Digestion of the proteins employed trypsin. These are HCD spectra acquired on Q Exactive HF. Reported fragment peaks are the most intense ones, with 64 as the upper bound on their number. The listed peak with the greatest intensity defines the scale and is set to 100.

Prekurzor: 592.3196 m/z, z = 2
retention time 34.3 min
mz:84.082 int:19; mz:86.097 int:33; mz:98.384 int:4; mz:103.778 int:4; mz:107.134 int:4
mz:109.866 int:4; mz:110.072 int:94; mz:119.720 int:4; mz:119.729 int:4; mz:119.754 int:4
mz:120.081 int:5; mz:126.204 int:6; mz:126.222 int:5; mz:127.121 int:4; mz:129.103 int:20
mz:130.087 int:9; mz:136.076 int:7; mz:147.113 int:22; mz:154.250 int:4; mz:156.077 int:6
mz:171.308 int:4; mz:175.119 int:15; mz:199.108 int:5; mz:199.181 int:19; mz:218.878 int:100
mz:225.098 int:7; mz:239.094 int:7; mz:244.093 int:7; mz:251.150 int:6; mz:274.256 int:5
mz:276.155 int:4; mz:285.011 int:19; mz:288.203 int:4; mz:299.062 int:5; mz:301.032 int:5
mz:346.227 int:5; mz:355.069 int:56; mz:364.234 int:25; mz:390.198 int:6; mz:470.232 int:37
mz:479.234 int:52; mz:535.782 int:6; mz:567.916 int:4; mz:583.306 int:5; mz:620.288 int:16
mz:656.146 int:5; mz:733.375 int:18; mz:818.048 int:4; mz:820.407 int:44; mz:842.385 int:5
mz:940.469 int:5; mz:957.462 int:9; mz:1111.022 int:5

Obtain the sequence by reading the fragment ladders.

The precursor m/z of 592.3196 at charge 2+ translates to a neutral mass of 1182.625 Da.

From the C-terminus, the y series, with water plus one proton (19.018) as its origin:
y1 147.113: +128.095 = K
y2 276.155: +129.042 = E
y3 390.198: +114.043 = N
y5 620.288: +230.090 = a gap that could be E + T, or M + V
y6 733.375: +113.087 = L/I
y7 820.407: +87.032 = S
y8 957.462: +137.055 = H
From the last y ion to the whole peptide (MH+): 226.17 = possibly L/I + L/I

Reading, N- to C-terminus: <gap 226.17>HSL<gap 230.090>NEK (unresolved stretches are given as masses). L stands for leucine or isoleucine, which have the same mass.

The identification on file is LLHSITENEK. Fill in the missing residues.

LL accounts for the 226.17 gap (calc. 226.168).
TE accounts for the 230.090 gap (calc. 230.090).
Peptide mass: 1182.624 Da (calculated).

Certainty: very strong
Interpreted peaks: imm. K-NH3 84.082, imm. L/I 86.097, imm. H 110.072, y1-H2O 129.103, y1-NH3 130.087, y1 147.113, a2 199.181, HS internal 225.098, EN internal 244.093, LH internal 251.150, y2 276.155, b3-H2O 346.227, b3 364.234, y3 390.198, y8-H2O++ 470.232, y8++ 479.234, y9++ 535.782, y5 620.288, y6 733.375, y7 820.407, y8 957.462